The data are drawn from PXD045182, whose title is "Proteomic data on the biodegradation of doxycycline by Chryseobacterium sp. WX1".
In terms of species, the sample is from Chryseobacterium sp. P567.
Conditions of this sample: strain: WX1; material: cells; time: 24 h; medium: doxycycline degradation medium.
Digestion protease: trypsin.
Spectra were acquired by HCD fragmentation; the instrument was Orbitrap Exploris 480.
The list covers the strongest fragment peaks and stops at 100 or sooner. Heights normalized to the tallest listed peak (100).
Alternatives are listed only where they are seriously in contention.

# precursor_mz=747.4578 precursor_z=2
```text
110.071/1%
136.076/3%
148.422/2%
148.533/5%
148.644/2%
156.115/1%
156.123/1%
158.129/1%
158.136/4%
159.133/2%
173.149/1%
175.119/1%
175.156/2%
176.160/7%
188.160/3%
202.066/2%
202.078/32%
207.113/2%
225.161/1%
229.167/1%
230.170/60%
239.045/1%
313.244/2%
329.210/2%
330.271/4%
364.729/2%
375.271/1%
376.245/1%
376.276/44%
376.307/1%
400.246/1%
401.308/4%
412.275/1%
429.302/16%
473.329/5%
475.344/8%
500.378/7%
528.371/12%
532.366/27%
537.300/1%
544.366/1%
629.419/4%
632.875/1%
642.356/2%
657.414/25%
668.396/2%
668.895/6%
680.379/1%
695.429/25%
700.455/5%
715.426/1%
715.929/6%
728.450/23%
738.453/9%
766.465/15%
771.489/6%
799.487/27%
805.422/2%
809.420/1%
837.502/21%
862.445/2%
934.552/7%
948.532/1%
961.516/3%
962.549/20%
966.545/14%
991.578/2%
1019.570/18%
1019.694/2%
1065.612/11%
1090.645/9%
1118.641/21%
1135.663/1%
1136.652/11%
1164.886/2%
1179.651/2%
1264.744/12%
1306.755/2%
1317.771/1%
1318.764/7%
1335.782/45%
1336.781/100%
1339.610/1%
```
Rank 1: K[TMT6plex]AVEAAYGVK[TMT6plex]
Confidence: strong
Modifications: a TMT 6/10/11-plex tag on K1 and a TMT 6/10/11-plex tag on K10
Chemical formula: C63[13C]8H118N14[15N]2O18
Bonds covered: 9 of 9
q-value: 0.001
Measured neutral mass: 1492.901 Da
Residues the ladder does not order: none
Peaks accounted for:
230.170,whole tag
376.276,y1
532.366,y3
799.487,b6
657.414,b4
695.429,y4
728.450,b5
1118.641,b9
837.502,y6
962.549,b7
1019.570,b8
429.302,b2
766.465,y5
966.545,y7
528.371,b3
1136.652,y9
1065.612,y8
1090.645,a9
738.453,precursor-H2O++
475.344,y2
934.552,a7
500.378,a3
771.489,a6
700.455,a5
401.308,a2
629.419,a4
330.271,a1
136.076,imm Y
991.578,a8
364.729,b5++
948.532,y7-H2O
412.275,b2-NH3
400.246,b6++